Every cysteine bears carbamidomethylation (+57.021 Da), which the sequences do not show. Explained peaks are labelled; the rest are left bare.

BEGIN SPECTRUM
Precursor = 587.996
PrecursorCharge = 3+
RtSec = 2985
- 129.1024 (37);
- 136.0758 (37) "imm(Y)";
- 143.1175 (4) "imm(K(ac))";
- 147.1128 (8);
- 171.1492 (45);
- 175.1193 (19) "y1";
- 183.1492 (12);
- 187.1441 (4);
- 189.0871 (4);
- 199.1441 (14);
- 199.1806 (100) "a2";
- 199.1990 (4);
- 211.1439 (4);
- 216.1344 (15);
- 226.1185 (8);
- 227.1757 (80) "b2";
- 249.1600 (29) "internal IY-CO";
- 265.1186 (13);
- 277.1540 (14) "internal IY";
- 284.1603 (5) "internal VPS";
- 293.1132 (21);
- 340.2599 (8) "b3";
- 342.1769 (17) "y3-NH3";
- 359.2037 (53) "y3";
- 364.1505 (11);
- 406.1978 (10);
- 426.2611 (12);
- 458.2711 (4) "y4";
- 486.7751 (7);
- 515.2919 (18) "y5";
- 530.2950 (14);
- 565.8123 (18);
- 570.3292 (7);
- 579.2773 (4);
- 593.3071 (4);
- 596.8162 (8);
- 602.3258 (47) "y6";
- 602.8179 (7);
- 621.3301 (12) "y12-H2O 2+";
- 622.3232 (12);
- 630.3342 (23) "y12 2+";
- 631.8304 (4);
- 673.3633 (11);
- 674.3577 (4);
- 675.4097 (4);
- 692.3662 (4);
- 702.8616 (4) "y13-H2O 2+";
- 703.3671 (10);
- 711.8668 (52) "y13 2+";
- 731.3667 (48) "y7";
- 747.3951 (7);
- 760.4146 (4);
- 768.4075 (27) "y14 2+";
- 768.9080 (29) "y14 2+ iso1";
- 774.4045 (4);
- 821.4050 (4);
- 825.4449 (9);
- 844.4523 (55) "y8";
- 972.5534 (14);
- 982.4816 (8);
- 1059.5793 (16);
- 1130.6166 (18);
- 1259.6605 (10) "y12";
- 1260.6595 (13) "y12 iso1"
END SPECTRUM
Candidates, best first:
1. LLIYK(+42.01)ASSLESGVPSR (55%)
Measured neutral mass: 1760.966 Da

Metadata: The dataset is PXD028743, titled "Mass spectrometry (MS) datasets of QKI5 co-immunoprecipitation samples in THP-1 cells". The specimen is from Homo sapiens. Enzyme used for proteolysis: trypsin. Fragmentation was carried out by HCD, with Q Exactive as the instrument.